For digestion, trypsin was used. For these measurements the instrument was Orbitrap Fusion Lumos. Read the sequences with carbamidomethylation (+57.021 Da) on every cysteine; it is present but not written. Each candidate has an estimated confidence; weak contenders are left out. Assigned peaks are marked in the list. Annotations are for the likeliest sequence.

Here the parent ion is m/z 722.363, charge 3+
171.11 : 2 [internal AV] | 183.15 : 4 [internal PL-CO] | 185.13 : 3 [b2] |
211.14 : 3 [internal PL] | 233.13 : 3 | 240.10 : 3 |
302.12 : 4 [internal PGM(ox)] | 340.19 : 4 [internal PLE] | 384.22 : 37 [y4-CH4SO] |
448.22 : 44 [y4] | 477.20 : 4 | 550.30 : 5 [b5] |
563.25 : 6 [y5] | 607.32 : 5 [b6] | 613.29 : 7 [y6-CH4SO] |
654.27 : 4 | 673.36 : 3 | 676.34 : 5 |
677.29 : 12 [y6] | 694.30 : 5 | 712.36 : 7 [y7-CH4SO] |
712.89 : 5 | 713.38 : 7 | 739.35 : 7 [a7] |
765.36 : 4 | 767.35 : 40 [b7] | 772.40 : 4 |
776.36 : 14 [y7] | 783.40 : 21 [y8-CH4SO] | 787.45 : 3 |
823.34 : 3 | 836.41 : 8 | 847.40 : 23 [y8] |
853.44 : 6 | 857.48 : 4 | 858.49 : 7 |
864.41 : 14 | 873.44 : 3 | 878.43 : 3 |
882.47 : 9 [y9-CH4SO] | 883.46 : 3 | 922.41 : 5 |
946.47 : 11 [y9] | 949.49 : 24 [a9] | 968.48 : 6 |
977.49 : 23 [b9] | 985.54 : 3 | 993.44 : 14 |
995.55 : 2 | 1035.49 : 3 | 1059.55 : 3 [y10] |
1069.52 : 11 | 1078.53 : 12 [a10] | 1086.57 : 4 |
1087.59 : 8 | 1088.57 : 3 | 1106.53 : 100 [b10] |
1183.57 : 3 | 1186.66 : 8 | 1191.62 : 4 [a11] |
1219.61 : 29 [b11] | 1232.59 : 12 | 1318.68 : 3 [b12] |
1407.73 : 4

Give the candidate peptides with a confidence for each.
IAVEHGCPLEIVAVNDPGM(ox)K
How sure: 0.99

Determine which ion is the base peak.
The signal at m/z 1106.53 corresponds to b10, namely the first 10 residues (IAVEHGCPLE), charge 1+.

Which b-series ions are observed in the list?
b2, b5, b6, b7, b9, b10, b11 and b12.

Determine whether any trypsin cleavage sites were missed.
None present.